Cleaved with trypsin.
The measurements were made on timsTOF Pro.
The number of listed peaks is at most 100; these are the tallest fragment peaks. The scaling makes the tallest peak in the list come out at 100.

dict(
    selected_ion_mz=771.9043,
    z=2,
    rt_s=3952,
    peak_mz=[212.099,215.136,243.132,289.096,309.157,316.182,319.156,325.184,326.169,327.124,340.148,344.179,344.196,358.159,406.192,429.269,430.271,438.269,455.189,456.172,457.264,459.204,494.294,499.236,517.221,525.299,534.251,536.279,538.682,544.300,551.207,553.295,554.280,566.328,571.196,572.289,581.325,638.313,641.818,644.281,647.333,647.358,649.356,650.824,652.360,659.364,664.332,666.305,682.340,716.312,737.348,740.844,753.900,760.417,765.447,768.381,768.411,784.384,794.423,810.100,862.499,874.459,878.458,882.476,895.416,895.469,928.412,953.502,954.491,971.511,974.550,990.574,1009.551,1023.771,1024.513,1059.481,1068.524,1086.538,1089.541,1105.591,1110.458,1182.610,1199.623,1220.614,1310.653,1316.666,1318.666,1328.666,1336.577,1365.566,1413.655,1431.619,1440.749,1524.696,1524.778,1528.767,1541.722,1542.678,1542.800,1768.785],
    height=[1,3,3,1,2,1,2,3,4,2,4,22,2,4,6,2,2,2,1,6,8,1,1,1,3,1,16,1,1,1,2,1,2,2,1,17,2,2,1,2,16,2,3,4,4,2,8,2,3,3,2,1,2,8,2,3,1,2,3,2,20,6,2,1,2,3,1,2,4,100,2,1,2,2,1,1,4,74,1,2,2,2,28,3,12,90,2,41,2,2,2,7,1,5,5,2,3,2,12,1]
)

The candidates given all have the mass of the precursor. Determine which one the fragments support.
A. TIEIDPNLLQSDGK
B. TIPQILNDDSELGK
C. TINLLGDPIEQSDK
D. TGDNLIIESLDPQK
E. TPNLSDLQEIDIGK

A.

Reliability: 99%
Marked peaks: 971.511 = y9, 1086.538 = y10, 1328.666 = y12, 1199.623 = y11, 344.179 = b3, 572.289 = b5, 647.333 = y6, 534.251 = y5, 1310.653 = y12-H2O, 1542.800 = precursor, 457.264 = b4, 760.417 = y7, 406.192 = y4, 874.459 = y8, 340.148 = int EID-H2O, 358.159 = int EID, 1068.524 = y10-H2O, 326.169 = b3-H2O, 954.491 = y9-NH3, 215.136 = b2, 243.132 = int IE, 517.221 = y5-NH3, 325.184 = int PNL, 554.280 = b5-H2O, 438.269 = int PNLL, 566.328 = int PNLLQ, 319.156 = y3, 429.269 = a4, 878.458 = b8-H2O, 1009.551 = b9, 953.502 = y9-H2O, 316.182 = a3
Probable co-eluting peptide: DLPNDQPLASAYIK, charge 2, m/z 772.90; its peaks: 494.294 = y4, 581.325 = y5, 652.360 = y6, 765.447 = y7, 862.499 = y8, 1105.591 = y10